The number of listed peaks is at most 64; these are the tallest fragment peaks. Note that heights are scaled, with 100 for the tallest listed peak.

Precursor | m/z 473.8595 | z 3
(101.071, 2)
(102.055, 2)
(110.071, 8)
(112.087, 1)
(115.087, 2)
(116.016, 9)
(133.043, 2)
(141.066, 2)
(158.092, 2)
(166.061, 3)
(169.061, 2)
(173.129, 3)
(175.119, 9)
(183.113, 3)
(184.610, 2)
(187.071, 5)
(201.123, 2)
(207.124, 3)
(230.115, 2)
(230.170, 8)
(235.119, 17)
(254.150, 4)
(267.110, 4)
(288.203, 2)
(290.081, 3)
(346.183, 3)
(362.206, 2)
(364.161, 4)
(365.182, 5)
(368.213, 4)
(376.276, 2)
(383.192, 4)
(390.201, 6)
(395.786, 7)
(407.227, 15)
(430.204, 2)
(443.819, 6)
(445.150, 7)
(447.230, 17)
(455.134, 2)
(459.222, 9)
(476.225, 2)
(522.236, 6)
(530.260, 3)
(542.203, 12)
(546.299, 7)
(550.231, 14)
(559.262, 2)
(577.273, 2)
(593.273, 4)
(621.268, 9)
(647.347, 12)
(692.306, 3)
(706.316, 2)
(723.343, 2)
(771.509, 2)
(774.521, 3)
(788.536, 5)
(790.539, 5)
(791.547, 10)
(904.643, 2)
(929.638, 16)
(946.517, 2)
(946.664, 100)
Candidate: (tmt)-C(cam)C(cam)AAADPHEC(cam) (confident, 99%)
Modifications: a TMT 6/10/11-plex tag on the N-terminus, carbamidomethylation on C1, carbamidomethylation on C2 and carbamidomethylation on C10
Formula: C52[13C]4H87N16[15N]O20S3
Calculated monoisotopic mass: 1418.5580 Da
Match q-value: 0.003
Protein: Albumin (ALB, P02768)
Protein positions: 384-393
Neutral mass: 1418.557 Da
Peptide ends: one end was not made by the enzyme
Order taken from the database: A5-D6, H8-C10
Peak assignments: 102.055 -> immonium E; 110.071 -> immonium H; 133.043 -> immonium C(cam); 230.170 -> intact tag; 290.081 -> y2-H2O; 362.206 -> a1; 390.201 -> b1; 445.150 -> y3; 522.236 -> a2; 542.203 -> y4; 550.231 -> b2; 593.273 -> a3; 621.268 -> b3; 692.306 -> b4

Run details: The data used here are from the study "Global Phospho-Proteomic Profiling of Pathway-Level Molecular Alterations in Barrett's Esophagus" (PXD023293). The sample comes from Homo sapiens. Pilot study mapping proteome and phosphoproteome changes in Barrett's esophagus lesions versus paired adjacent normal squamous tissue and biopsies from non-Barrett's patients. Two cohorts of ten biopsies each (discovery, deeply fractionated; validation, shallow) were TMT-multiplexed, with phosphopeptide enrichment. Recorded for this sample: material: esophageal biopsy; multiplexed: Barrett's esophagus, paired adjacent normal and non-Barrett's control biopsies. Digestion was done with trypsin. MS instrument: Q Exactive HF-X. The software merged each recognised isotope cluster into one peak at charge 1.